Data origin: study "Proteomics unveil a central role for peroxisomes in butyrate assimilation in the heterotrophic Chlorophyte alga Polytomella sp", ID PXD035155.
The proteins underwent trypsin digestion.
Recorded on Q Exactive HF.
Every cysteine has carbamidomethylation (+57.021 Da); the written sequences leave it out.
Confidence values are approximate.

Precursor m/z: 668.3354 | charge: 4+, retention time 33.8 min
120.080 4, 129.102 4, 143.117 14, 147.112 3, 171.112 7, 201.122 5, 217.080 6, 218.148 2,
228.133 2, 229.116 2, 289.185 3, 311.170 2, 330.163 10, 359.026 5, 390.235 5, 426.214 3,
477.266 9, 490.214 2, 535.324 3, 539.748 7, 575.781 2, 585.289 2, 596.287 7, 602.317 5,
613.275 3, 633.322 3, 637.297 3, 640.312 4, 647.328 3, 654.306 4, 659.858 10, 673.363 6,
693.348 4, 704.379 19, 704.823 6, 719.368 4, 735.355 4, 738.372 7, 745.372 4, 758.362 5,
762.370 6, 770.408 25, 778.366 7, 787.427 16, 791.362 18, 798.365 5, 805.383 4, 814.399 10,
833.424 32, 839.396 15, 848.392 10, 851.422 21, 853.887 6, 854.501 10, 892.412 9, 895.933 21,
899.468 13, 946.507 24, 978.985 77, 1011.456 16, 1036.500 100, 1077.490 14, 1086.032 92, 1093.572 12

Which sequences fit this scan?
AVTDIVDGGRPTHEEFLENLSTAAK
Confidence: 99%

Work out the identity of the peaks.
120.080: immonium F; 129.102: y1-H2O; 143.117: a2; 147.112: y1; 171.112: b2; 201.122: y2-NH3; 217.080: int TD; 218.148: y2; 228.133: int NL; 229.116: int DI; 289.185: y3; 330.163: int TDI; 390.235: y4; 477.266: y5; 833.424: y8; 946.507: y9; 978.985: y18++; 1036.500: y19++; 1086.032: y20++; 1093.572: y10

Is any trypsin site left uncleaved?
There are none.

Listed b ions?
b2.

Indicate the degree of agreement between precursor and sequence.
Computed m/z 668.3397, giving -6.4 ppm error.

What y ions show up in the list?
y1, y2, y3, y4, y5, y8, y9, y10, y18, y19 and y20.